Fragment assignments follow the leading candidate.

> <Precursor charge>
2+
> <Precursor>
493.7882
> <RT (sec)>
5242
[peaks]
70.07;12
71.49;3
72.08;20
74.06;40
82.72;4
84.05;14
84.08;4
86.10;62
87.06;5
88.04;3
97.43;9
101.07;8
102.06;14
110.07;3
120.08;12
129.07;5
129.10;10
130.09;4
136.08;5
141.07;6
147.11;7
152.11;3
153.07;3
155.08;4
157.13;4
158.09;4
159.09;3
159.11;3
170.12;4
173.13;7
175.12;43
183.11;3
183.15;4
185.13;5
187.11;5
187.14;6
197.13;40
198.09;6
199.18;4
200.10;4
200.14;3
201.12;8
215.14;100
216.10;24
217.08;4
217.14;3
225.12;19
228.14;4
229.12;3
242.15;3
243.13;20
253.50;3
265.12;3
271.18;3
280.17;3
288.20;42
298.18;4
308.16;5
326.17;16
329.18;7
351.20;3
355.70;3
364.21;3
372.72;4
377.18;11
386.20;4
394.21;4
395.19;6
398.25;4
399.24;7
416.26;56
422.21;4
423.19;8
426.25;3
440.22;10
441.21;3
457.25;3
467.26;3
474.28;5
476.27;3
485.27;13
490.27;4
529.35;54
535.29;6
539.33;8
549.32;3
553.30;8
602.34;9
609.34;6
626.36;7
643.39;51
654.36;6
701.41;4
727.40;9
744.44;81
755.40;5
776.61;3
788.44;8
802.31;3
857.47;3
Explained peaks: 74.06 [imm T]; 84.05 [imm E-H2O]; 86.10 [imm L/I]; 87.06 [imm N]; 101.07 [imm Q]; 102.06 [a1]; 158.09 [y1-NH3]; 175.12 [y1]; 198.09 [TN-H2O internal]; 200.14 [NL-CO internal]; 215.14 [a2]; 216.10 [TN internal]; 225.12 [b2-H2O]; 228.14 [NL internal]; 242.15 [LQ internal]; 243.13 [b2]; 271.18 [y2-NH3]; 288.20 [y2]; 326.17 [b3-H2O]; 329.18 [LTN internal]; 364.21 [y6-NH3 2+]; 372.72 [y6 2+]; 398.25 [y3-H2O]; 399.24 [y3-NH3]; 416.26 [y3]; 440.22 [b4-H2O]; 529.35 [y4]; 553.30 [b5-H2O]; 626.36 [y5-NH3]; 643.39 [y5]; 744.44 [y6]
Call: ELTNLQLR, 99%
Mods: none | Formula: C42H75N13O14 | Error: +6.3 ppm | Share of listed intensity explained: 65% | Backbone bonds with an ion: 6 of 7 | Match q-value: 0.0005 | Source protein: Uncharacterized protein (8030474K03Rik, Q8BZY1) | Neutral mass: 985.562 Da | Order not shown by the fragments: E1-L2

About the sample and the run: Material from Mus musculus was analysed. Protease: trypsin. For these measurements the instrument was Q Exactive Plus and fragmentation was done by HCD.